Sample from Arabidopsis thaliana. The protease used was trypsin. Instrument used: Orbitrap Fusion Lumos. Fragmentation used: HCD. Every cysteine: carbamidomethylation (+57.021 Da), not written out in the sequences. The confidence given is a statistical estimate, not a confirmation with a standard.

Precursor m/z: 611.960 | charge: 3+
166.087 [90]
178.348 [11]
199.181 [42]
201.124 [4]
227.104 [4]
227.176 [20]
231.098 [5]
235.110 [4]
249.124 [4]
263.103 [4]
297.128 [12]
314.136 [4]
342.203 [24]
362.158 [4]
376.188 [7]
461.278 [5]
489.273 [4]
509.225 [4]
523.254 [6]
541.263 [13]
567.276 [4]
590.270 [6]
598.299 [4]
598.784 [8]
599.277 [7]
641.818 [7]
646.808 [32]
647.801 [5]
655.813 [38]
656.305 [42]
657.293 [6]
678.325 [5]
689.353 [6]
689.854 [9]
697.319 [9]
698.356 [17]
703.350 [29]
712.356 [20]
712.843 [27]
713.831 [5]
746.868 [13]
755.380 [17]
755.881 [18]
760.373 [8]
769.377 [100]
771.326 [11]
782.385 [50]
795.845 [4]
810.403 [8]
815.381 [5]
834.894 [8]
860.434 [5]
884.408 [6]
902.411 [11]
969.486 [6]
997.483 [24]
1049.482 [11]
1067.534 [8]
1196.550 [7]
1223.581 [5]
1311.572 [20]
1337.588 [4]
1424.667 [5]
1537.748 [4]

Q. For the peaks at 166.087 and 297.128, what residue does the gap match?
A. The gap comes to 131.041. The residue that fits is methionine (M), residue mass 131.040.

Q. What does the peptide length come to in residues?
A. 15 residues long.

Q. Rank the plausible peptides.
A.
1. ILDFFSHHPESLNMF: almost certain, 99%

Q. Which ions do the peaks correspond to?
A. 769.377 -> b13++, 166.087 -> y1, 199.181 -> a2, 655.813 -> b11++, 646.808 -> b11-H2O++, 703.350 -> b12-H2O++, 997.483 -> b8, 342.203 -> b3, 712.356 -> b12++, 227.176 -> b2, 541.263 -> PESLN internal, 297.128 -> y2, 834.894 -> b14++, 760.373 -> b13-H2O++, 376.188 -> LDF internal, 523.254 -> LDFF internal, 860.434 -> b7, 1223.581 -> b10, 461.278 -> a4, 201.124 -> SL internal, 509.225 -> FSHH internal, 1537.748 -> b13, 227.104 -> PE internal, 263.103 -> DF internal, 362.158 -> SHH internal, 489.273 -> b4, 314.136 -> PES internal, 235.110 -> FS internal, 795.845 -> y13-NH3++

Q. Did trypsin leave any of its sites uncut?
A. Zero.

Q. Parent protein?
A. Catalase-2 (CAT2, P25819), residues 172 to 186; number of other genes with the same peptide: 3.